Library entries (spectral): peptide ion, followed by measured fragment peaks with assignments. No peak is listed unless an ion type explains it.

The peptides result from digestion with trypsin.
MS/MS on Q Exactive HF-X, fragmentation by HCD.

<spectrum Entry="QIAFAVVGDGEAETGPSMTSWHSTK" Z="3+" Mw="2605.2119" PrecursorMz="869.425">
<mz_values>214.158 120.083 514.272 1218.573 1161.551 988.949 939.416 242.153 443.234 1319.622 335.197 1038.485 313.192 1074.005 101.073 846.417 417.253 472.261 1183.060 612.358 581.278 613.349 660.323 147.114 389.221 609.790 290.155 853.386 745.379 295.181 159.093 296.164 711.422 977.459 1448.674 129.104 863.425 531.298 630.366 979.940</mz_values>
<intensity_values>1.00 0.75 0.58 0.50 0.50 0.49 0.48 0.47 0.47 0.36 0.34 0.31 0.31 0.30 0.29 0.26 0.25 0.25 0.24 0.23 0.23 0.22 0.21 0.20 0.20 0.20 0.18 0.17 0.17 0.16 0.16 0.15 0.15 0.14 0.14 0.13 0.13 0.13 0.13 0.12</intensity_values>
<assignment>"a2" "F immonium" "b5-NH3" "y11" "y10" "y19++" "y18++" "b2" "b4-NH3" "y12" "y3" "y20++" "b3" "y21++" "a1" "y7" "int. FAVV" "y4" "y23++" "b6-H2O" "y10++" "b6-NH3" "y12++" "y1" "int. AFAV" "y11++" "int. AFA" "y16++" "y6" "b3-H2O" "W immonium" "b3-NH3" "b7-H2O" "y8" "y13" "y1-H2O" "precursor-H2O+++" "b5" "b6" "y19-H2O++"</assignment>
</spectrum>
Confidence: 99%

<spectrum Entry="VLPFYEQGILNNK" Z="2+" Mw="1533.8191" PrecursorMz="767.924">
<mz_values>147.115 661.849 120.082 1078.566 130.088 185.167 129.104 915.505 1322.691 488.288 658.400 375.205 213.162 408.196 537.242 261.159 1225.629 102.057 653.341 604.317</mz_values>
<intensity_values>1.00 0.86 0.81 0.59 0.48 0.47 0.40 0.29 0.28 0.26 0.23 0.21 0.19 0.18 0.17 0.16 0.13 0.13 0.12 0.11</intensity_values>
<assignment>"y1" "y11++" "F immonium" "y9" "y1-NH3" "a2" "y1-H2O" "y8" "y11" "y4" "y6" "y3" "b2" "int. PFY" "int. PFYE" "y2" "y10" "E immonium" "y11-NH3++" "y10-H2O++"</assignment>
</spectrum>
Confidence: 99%

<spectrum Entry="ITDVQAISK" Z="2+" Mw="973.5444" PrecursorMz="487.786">
<mz_values>129.104 130.088 760.430 861.478 187.147 414.204 215.142 645.402 147.115 234.148 546.332 418.271 343.166 347.234 312.159 529.304 330.170 197.131 299.174 843.468 628.337 216.138 313.190 444.213 528.317 101.072 316.154 600.339</mz_values>
<intensity_values>1.00 0.58 0.58 0.58 0.47 0.29 0.22 0.19 0.17 0.16 0.15 0.15 0.12 0.12 0.07 0.06 0.06 0.04 0.04 0.04 0.04 0.04 0.04 0.03 0.03 0.03 0.02 0.02</intensity_values>
<assignment>"y1-H2O" "y1-NH3" "y7" "y8" "a2" "int. DVQA" "b2" "y6" "y1" "y2" "y5" "y4" "int. DVQ" "y3" "b3-H2O" "y5-NH3" "b3" "b2-H2O" "int. VQA" "y8-H2O" "b6" "y2-H2O" "int. QAI" "int. TDVQ" "y5-H2O" "Q immonium" "int. TDV" "a6"</assignment>
</spectrum>
Confidence: 99%

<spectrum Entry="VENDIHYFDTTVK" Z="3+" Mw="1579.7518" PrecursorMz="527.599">
<mz_values>120.083 136.078 201.126 147.115 110.073 129.104 873.448 130.088 505.757 1010.508 229.121 732.354 676.836 448.283 741.354 710.378 102.057 246.185 359.124 562.300 341.113 343.164 480.226 609.271</mz_values>
<intensity_values>1.00 0.96 0.34 0.29 0.20 0.17 0.17 0.15 0.14 0.14 0.13 0.12 0.12 0.11 0.10 0.09 0.08 0.07 0.07 0.06 0.05 0.05 0.05 0.04</intensity_values>
<assignment>"F immonium" "Y immonium" "a2" "y1" "H immonium" "y1-H2O" "y7" "y1-NH3" "y8++" "y8" "b2" "y12-H2O++" "y11++" "y4" "y12++" "y6" "E immonium" "y2" "int. END" "y9++" "int. END-H2O" "b3" "int. NDIH" "b10-NH3++"</assignment>
</spectrum>
Confidence: 99%